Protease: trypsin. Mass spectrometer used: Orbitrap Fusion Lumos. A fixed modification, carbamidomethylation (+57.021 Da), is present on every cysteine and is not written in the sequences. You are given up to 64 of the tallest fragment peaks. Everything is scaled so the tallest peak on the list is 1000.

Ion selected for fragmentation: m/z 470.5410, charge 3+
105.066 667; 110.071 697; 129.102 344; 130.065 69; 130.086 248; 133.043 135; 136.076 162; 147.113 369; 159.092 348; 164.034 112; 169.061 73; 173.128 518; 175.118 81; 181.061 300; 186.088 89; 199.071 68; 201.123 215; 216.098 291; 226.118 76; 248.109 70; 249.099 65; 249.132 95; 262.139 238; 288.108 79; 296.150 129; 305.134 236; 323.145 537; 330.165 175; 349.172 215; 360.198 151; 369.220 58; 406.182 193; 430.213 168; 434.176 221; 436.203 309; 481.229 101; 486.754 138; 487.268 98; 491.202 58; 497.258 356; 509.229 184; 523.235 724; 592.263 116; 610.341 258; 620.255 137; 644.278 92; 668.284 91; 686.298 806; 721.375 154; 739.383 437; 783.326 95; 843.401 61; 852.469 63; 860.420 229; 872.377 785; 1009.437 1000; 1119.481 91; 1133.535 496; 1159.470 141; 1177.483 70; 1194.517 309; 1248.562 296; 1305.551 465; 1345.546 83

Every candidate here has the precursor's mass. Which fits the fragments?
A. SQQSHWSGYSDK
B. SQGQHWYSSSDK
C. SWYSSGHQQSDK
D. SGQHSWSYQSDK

The answer is B, SQGQHWYSSSDK. Count the b and y ions that match: 5 for A, 10 for B, 3 for C and 3 for D.

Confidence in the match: firm
Peak identities:
110.07: H immonium
129.10: y1-H2O
130.09: y1-NH3
136.08: Y immonium
147.11: y1
159.09: W immonium
186.09: QG internal
199.07: b2-NH3
216.10: b2
262.14: y2
323.15: GQH internal
349.17: y3
436.20: y4
523.24: y5
668.28: y6-H2O
686.30: y6
872.38: y7
1009.44: y8
1119.48: y9-H2O
1177.48: y10-NH3
1194.52: y10
1305.55: y11-NH3